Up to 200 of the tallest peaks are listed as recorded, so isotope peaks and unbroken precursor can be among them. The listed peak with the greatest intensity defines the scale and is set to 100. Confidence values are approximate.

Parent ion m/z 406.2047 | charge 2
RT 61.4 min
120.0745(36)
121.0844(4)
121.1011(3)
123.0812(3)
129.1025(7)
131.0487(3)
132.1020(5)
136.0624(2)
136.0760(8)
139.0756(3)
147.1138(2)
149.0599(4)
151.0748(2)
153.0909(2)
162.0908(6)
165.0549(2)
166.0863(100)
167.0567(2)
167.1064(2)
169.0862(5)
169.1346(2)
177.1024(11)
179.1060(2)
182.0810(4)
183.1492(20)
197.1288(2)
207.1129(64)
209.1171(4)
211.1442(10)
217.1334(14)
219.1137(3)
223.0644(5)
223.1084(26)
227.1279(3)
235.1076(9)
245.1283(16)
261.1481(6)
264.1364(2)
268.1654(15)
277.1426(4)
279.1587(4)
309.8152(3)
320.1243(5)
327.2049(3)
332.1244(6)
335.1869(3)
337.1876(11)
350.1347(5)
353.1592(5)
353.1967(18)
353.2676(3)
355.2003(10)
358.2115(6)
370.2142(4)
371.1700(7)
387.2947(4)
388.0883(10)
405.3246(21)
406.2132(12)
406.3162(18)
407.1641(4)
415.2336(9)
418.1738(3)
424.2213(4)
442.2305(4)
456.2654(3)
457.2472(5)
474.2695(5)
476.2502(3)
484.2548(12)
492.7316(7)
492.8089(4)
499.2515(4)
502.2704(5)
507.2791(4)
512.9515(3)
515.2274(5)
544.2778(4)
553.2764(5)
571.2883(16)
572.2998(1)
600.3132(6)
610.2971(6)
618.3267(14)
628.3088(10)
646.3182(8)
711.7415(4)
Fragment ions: y1 166.0863, y2 223.1084, b2 245.1283, b3 358.2115, b4 415.2336, b5 502.2704, b7 646.3182, b5-H2O 484.2548, b6-H2O 571.2883, b7-H2O 628.3088, a2 217.1334, a5 474.2695, a7 618.3267, int. PIG 268.1654, int. PIGS 355.2003, int. PIGSS 442.2305, int. PIGSSG 499.2515
Best candidate: FPIGSSGF, near certain, 98%
Formula: C39H54N8O11
Monoisotopic mass: 810.3912 Da
Precursor mass error: +4.5 ppm
Explained intensity: 37%
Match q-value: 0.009
Species: Homo sapiens
Observed mass: 810.395 Da

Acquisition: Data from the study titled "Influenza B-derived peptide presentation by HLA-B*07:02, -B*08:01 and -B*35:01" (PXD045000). Sample source (organism): Homo sapiens. Recorded for this sample: strain: C1R.B*35:01; material: B-lymphoblastoid cells; genotype: transfected with HLA-B*35:01; treatment: uninfected; extract: HLA class I peptides immunopurified with W6/32 antibody; fraction: pool 3. These peptides were analyzed without prior protease digestion. These spectra were measured on Q Exactive.